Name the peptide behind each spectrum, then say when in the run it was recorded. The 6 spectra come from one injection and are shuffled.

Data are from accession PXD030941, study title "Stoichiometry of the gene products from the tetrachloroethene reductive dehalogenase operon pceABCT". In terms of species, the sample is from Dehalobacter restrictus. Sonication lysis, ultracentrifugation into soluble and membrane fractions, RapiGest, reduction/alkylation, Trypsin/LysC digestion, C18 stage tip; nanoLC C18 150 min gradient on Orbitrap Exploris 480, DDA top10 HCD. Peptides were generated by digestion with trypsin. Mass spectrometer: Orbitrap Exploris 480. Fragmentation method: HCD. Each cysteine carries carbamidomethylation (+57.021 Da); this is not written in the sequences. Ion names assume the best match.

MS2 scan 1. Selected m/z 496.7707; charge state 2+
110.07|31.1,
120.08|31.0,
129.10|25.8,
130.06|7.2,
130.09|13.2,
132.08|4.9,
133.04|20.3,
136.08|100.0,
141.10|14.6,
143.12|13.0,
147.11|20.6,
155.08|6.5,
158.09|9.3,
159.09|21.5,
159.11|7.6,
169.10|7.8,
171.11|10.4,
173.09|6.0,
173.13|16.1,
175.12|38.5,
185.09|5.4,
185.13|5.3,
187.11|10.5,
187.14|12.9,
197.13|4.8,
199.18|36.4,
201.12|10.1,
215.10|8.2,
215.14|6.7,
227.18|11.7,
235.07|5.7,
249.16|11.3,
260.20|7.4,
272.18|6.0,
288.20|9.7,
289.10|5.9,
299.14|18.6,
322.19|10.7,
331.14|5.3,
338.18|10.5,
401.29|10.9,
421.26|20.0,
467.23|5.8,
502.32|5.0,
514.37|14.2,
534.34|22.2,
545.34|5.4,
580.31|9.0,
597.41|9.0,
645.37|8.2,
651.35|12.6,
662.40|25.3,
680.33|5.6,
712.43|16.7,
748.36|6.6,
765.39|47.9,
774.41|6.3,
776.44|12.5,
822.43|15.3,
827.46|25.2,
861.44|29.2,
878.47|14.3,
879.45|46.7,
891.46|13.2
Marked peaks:
| m/z | ion |
|---|---|
| 120.08 | Imm-F |
| 133.04 | Imm-C(cam) |
| 143.12 | a2 |
| 158.09 | y1-NH3 |
| 171.11 | b2 |
| 175.12 | y1 |
| 322.19 | y2 |
| 331.14 | b3 |
| 421.26 | y3 |
| 534.34 | y4 |
| 645.37 | y5-NH3 |
| 662.40 | y5 |
| 822.43 | y6 |
| 879.45 | y7 |
Peptide call: LGCQIVFR 99%
Likely interfering peptide: ILNALEYR, 2+, precursor 496.28. Ions: b2 227.18, y2 338.18, y3 467.23, y4 580.31, y5 651.35, y6 765.39, y7 878.47
Eluted at 55.0 min

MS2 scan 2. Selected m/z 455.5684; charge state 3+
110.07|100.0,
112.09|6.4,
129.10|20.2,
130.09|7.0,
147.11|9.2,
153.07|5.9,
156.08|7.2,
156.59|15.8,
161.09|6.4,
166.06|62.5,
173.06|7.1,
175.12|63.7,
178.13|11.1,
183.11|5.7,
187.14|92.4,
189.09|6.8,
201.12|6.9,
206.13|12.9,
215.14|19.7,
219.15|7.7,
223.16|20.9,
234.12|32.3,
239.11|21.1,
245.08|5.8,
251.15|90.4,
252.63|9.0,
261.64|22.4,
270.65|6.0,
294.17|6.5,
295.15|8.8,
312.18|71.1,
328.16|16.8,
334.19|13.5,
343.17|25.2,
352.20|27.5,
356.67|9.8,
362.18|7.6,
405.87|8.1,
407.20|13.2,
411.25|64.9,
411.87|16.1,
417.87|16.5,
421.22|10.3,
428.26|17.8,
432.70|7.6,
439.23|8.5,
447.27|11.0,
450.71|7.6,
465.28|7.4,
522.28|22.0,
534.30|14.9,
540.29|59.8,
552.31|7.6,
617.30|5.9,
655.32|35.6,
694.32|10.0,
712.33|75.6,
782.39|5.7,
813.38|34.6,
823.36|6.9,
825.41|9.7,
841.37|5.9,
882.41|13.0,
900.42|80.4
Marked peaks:
| m/z | ion |
|---|---|
| 110.07 | Imm-H |
| 112.09 | Imm-R-NH3 |
| 156.59 | y2²⁺ |
| 161.09 | int(ST-CO) |
| 173.06 | int(GD) |
| 175.12 | y1 |
| 183.11 | int(LS-H2O) |
| 187.14 | int(TL-CO) |
| 189.09 | int(ST) |
| 201.12 | int(LS) |
| 206.13 | y3²⁺ |
| 215.14 | int(TL) |
| 223.16 | a2 |
| 239.11 | int(HT) |
| 245.08 | int(DE) |
| 251.15 | b2 |
| 261.64 | y4-H2O²⁺ |
| 270.65 | y4²⁺ |
| 294.17 | y2-H2O |
| 295.15 | y2-NH3 |
| 312.18 | y2 |
| 328.16 | y5²⁺ |
| 334.19 | b3-H2O |
| 352.20 | b3 |
| 356.67 | y6²⁺ |
| 407.20 | y7²⁺ |
| 411.25 | y3 |
| 417.87 | y11³⁺ |
| 439.23 | int(HTLS) |
| 447.27 | b4-H2O |
| 450.71 | y8²⁺ |
| 465.28 | b4 |
| 522.28 | y4-H2O |
| 534.30 | b5-H2O |
| 540.29 | y4 |
| 552.31 | b5 |
| 617.30 | y11-H2O²⁺ |
| 655.32 | y5 |
| 712.33 | y6 |
| 813.38 | y7 |
| 825.41 | b8 |
| 882.41 | y8-H2O |
| 900.42 | y8 |
Peptide call: IHTLSTGDEVHR 99%
Eluted at 37.1 min

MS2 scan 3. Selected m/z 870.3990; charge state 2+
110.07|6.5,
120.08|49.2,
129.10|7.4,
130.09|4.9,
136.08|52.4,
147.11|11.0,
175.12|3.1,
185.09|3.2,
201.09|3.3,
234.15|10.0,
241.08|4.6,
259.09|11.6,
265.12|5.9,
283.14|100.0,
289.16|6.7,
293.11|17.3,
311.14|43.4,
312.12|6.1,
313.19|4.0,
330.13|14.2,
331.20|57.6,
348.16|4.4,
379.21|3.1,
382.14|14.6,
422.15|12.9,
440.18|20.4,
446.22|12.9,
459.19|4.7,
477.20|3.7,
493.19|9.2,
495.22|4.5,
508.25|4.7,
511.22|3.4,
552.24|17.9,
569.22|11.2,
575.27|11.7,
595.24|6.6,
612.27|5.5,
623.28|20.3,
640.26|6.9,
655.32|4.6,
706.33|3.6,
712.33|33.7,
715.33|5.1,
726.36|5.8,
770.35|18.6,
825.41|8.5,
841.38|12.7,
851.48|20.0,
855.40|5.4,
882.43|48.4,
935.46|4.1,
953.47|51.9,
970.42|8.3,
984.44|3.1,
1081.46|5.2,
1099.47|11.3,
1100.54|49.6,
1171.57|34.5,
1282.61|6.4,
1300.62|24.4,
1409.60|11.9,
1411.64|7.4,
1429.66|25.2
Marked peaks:
| m/z | ion |
|---|---|
| 110.07 | Imm-H |
| 120.08 | Imm-F |
| 129.10 | y1-H2O |
| 130.09 | y1-NH3 |
| 136.08 | Imm-Y |
| 147.11 | y1 |
| 185.09 | int(PS) |
| 201.09 | int(EA) |
| 234.15 | y2 |
| 241.08 | int(EE-H2O) |
| 259.09 | int(EE) |
| 265.12 | int(YE-CO) |
| 283.14 | a2 |
| 293.11 | int(YE) |
| 311.14 | b2 |
| 312.12 | int(EEA-H2O) |
| 313.19 | y3-H2O |
| 330.13 | int(EEA) |
| 331.20 | y3 |
| 348.16 | int(EAF) |
| 379.21 | int(AGLH) |
| 382.14 | int(HED) |
| 422.15 | int(YEE) |
| 440.18 | b3 |
| 446.22 | y4 |
| 477.20 | int(EEAF) |
| 493.19 | int(YEEA) |
| 495.22 | int(LHED) |
| 569.22 | b4 |
| 575.27 | y5 |
| 612.27 | a5 |
| 640.26 | b5 |
| 706.33 | y13-H2O²⁺ |
| 712.33 | y6 |
| 715.33 | y13²⁺ |
| 825.41 | y7 |
| 882.43 | y8 |
| 935.46 | y9-H2O |
| 953.47 | y9 |
| 1100.54 | y10 |
| 1171.57 | y11 |
| 1282.61 | y12-H2O |
| 1300.62 | y12 |
| 1409.60 | b12 |
| 1411.64 | y13-H2O |
| 1429.66 | y13 |
Peptide call: FYEEAFAGLHEDPSK 99%
Eluted at 56.1 min

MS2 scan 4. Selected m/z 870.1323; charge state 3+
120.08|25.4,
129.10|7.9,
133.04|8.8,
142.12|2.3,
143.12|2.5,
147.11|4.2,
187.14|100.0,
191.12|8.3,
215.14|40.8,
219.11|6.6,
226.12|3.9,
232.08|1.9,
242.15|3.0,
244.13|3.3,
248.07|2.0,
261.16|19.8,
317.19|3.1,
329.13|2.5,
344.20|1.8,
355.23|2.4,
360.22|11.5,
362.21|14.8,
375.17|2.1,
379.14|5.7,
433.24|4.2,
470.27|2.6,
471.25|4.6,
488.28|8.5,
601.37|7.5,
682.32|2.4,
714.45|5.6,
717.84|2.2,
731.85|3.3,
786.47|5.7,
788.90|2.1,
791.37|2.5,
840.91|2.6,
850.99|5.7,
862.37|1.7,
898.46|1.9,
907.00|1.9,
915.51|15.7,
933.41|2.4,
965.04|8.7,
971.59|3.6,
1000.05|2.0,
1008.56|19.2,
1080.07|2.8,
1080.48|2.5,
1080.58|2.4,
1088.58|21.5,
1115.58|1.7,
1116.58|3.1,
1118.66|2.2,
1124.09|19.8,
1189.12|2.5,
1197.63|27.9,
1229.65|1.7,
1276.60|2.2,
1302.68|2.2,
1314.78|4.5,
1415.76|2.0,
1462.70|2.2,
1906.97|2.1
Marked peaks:
| m/z | ion |
|---|---|
| 120.08 | Imm-F |
| 129.10 | y1-H2O |
| 133.04 | Imm-C(cam) |
| 147.11 | y1 |
| 187.14 | a2 |
| 191.12 | int(FA-CO) |
| 215.14 | b2 |
| 219.11 | int(FA) |
| 232.08 | int(AC) |
| 242.15 | int(LQ) |
| 244.13 | y2-NH3 |
| 248.07 | int(CS) |
| 261.16 | y2 |
| 344.20 | b3-H2O |
| 355.23 | int(LLQ) |
| 360.22 | y3 |
| 362.21 | b3 |
| 379.14 | int(FAC) |
| 433.24 | b4 |
| 470.27 | y4-H2O |
| 471.25 | y4-NH3 |
| 488.28 | y4 |
| 601.37 | y5 |
| 714.45 | y6 |
| 786.47 | y14²⁺ |
| 850.99 | y15²⁺ |
| 907.00 | y16-NH3²⁺ |
| 915.51 | y16²⁺ |
| 965.04 | y17²⁺ |
| 971.59 | y9 |
| 1000.05 | y18-NH3²⁺ |
| 1008.56 | y18²⁺ |
| 1080.07 | y19-NH3²⁺ |
| 1088.58 | y19²⁺ |
| 1115.58 | y20-NH3²⁺ |
| 1116.58 | b20-NH3²⁺ |
| 1118.66 | y10 |
| 1124.09 | y20²⁺ |
| 1189.12 | y21-NH3²⁺ |
| 1197.63 | y21²⁺ |
| 1276.60 | b11-H2O |
| 1314.78 | y12 |
Peptide call: TIFACSVEETRPVFTGVLLQVNK 99%
Eluted at 70.1 min

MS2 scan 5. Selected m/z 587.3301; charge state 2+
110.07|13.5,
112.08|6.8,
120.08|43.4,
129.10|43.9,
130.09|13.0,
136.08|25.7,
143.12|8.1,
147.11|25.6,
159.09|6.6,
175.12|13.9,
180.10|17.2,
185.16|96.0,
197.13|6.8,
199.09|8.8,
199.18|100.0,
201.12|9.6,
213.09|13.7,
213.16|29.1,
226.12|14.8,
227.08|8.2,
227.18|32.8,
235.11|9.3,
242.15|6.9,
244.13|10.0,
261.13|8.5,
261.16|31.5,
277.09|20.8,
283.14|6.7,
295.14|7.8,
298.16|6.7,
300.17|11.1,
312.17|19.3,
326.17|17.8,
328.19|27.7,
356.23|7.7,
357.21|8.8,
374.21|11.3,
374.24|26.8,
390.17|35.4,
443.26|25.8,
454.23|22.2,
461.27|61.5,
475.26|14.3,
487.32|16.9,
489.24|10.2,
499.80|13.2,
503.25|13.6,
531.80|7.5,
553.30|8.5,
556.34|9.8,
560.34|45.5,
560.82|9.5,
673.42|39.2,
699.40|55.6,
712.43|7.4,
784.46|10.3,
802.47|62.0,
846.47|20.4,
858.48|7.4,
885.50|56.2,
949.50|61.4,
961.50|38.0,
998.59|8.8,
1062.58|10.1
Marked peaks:
| m/z | ion |
|---|---|
| 120.08 | Imm-F |
| 129.10 | y1-H2O |
| 130.09 | y1-NH3 |
| 147.11 | y1 |
| 185.16 | a2 |
| 213.16 | b2 |
| 326.17 | int(PDI) |
| 328.19 | b3 |
| 356.23 | y3-H2O |
| 357.21 | y3-NH3 |
| 374.24 | y3 |
| 454.23 | int(PDIQ) |
| 475.26 | b4 |
| 487.32 | y4 |
| 553.30 | int(PDIQV) |
| 699.40 | y6 |
| 846.47 | y7 |
| 961.50 | y8 |
Peptide call: LVDFPDIQVK 99%
Eluted at 63.6 min

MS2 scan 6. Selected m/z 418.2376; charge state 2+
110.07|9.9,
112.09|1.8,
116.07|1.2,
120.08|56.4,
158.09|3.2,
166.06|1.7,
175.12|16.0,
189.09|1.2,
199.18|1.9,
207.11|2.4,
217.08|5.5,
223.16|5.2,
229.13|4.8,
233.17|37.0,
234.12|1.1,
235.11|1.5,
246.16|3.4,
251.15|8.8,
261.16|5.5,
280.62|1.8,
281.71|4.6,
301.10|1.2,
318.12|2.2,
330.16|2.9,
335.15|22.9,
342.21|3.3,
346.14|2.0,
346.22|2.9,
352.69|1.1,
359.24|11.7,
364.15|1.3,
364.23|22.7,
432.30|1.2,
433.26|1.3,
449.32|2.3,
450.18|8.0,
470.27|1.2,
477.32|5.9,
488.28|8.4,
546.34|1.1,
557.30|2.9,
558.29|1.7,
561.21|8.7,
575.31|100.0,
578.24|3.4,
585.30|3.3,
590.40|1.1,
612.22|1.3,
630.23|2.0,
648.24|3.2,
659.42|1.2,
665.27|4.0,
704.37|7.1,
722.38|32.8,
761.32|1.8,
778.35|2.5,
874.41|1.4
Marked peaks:
| m/z | ion |
|---|---|
| 112.09 | Imm-R-NH3 |
| 120.08 | Imm-F |
| 158.09 | y1-NH3 |
| 175.12 | y1 |
| 189.09 | int(SE-CO) |
| 207.11 | int(FS-CO) |
| 217.08 | int(SE) |
| 229.13 | y2-NH3 |
| 233.17 | a2 |
| 235.11 | int(FS) |
| 246.16 | y2 |
| 261.16 | b2 |
| 330.16 | int(SEI) |
| 342.21 | y3-NH3 |
| 346.14 | int(FSE-H2O) |
| 352.69 | y6-H2O²⁺ |
| 359.24 | y3 |
| 364.15 | int(FSE) |
| 470.27 | y4-H2O |
| 488.28 | y4 |
| 557.30 | y5-H2O |
| 558.29 | y5-NH3 |
| 575.31 | y5 |
| 704.37 | y6-H2O |
| 722.38 | y6 |
Peptide call: LFSEIAR 99%
Likely interfering peptide: LLHILSQDCR, 3+, precursor 418.89. Ions: y2 335.15, b3 364.23, y3 450.18, b4 477.32, y4 578.24, b5 590.40, y5 665.27, y6 778.35
Eluted at 51.2 min